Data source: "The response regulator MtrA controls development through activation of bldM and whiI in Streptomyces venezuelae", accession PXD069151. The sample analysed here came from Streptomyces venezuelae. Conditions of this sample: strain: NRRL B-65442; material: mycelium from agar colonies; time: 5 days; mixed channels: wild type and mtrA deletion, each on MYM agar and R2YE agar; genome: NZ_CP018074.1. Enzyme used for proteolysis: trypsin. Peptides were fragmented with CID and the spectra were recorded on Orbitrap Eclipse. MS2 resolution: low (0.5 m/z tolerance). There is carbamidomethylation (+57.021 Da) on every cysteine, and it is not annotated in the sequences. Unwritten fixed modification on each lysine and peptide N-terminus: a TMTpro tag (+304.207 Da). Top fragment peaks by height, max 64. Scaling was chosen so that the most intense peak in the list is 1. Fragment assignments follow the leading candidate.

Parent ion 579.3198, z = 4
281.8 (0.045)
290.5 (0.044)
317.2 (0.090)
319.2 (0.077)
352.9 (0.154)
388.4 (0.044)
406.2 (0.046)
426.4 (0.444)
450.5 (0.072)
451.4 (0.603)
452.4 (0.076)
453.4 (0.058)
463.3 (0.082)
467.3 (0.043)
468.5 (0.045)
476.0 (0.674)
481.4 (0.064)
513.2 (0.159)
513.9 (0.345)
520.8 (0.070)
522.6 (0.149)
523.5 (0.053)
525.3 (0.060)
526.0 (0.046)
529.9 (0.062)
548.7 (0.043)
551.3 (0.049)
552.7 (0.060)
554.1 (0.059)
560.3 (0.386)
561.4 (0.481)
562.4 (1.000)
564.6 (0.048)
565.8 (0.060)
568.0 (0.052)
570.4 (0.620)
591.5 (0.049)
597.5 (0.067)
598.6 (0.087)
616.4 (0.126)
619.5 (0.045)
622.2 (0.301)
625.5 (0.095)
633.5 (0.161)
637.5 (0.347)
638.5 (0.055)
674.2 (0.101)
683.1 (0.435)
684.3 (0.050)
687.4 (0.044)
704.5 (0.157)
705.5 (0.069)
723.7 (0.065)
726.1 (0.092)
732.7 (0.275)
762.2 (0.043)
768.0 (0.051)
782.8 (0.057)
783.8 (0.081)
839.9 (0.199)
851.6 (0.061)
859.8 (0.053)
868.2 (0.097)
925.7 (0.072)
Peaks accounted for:
317.2,b3(2+)
352.9,b4(2+)
451.4,y1
452.4,y1+i
476.0,b6(2+)
616.4,b3-NH3 or y9-H2O(2+)
619.5,y3-H2O
625.5,y9(2+)
633.5,b3 or b9(2+)
637.5,y3
638.5,y3+i
683.1,y10(2+)
704.5,b4
705.5,b4+i
726.1,b11(2+)
732.7,y11(2+)
839.9,b13(2+)
851.6,b5
868.2,b14(2+)
Peptide call: TVQAFVDEANANLGEK
Certainty: 99%
Alternatives: none in contention
PTMs: only the fixed ones; Cleavages seen: 9 of 15; Order taken from the database: T1-Q3, E8-A11, N12-L13